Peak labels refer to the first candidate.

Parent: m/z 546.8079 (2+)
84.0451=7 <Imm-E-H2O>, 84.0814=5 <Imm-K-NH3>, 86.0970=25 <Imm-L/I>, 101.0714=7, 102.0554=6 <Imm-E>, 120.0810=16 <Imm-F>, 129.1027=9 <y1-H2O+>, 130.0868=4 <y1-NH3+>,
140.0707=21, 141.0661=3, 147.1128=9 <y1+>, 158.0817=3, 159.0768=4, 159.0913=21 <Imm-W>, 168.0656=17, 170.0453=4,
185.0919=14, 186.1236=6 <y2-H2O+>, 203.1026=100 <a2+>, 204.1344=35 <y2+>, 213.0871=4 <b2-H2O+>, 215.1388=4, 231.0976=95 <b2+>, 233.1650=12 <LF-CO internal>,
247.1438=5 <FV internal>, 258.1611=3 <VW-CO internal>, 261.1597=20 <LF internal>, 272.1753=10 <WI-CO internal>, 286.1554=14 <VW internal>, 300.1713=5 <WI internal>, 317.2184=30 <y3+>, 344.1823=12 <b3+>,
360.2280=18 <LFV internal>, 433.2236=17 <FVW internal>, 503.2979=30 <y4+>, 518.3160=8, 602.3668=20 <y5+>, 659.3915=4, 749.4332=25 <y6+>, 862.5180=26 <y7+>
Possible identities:
1. TELFVWIGK	firm
PTMs: none | Elemental formula: C54H81N11O13 | Precursor error: -0.3 ppm | Cleavages seen: 7 of 8

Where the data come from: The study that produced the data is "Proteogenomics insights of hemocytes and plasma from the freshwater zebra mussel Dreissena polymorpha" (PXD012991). The sample originates from Dreissena polymorpha. Proteins run briefly into SDS-PAGE, excised as a single band, trypsin digested; peptides analysed by LC-MS/MS on a Q Exactive HF. The peptides come from proteins digested with trypsin.